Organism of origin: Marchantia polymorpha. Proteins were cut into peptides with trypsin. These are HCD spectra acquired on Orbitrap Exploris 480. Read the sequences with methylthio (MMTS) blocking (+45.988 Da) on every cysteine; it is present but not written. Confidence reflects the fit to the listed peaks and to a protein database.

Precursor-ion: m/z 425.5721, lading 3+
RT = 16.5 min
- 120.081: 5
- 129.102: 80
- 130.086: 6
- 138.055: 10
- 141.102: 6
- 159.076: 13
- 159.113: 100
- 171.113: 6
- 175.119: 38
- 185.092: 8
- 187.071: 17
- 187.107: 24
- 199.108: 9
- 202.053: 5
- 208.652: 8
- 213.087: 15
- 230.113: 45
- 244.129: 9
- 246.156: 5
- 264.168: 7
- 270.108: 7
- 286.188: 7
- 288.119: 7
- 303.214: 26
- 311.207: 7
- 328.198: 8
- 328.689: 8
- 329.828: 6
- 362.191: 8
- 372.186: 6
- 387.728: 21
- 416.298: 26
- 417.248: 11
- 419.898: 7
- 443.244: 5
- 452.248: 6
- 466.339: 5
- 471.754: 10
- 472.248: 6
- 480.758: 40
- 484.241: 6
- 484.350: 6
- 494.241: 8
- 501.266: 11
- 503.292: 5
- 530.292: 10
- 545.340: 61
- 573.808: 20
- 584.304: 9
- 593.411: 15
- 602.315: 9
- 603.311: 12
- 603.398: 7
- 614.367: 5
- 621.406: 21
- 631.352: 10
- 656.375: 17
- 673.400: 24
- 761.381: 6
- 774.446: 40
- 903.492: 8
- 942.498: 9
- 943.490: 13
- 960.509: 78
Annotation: 159.076 [int(GE-CO)], 159.113 [int(SV-CO)], 175.119 [y1], 187.071 [int(GE)], 187.107 [int(SV)], 199.108 [b2-NH3], 208.652 [y3(2+)], 230.113 [int(TQ)], 244.129 [int(SVG)], 264.168 [y4-H2O(2+)], 270.108 [int(GET-H2O)], 286.188 [y2-NH3], 288.119 [int(GET)], 303.214 [y2], 328.198 [y5-H2O(2+)], 328.689 [y5-NH3(2+)], 387.728 [y6(2+)], 416.298 [y3], 419.898 [precursor-NH3(3+)], 443.244 [y7-H2O(2+)], 452.248 [y7(2+)], 471.754 [y8-H2O(2+)], 472.248 [y8-NH3(2+)], 480.758 [y8(2+)], 484.241 [b5-NH3], 501.266 [b5], 530.292 [y9(2+)], 545.340 [y4], 573.808 [y10(2+)], 584.304 [b6-H2O], 602.315 [b6], 656.375 [y5-NH3], 673.400 [y5], 774.446 [y6], 903.492 [y7], 942.498 [y8-H2O], 943.490 [y8-NH3], 960.509 [y8]
Candidate: KSVGETQELKR (firm, 99%)
Molecular formula: C53H95N17O19
Precursor error: -3.6 ppm
Explained intensity: 73%
Cleavages seen: 10 of 10
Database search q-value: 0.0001
Stretches of unproven order: none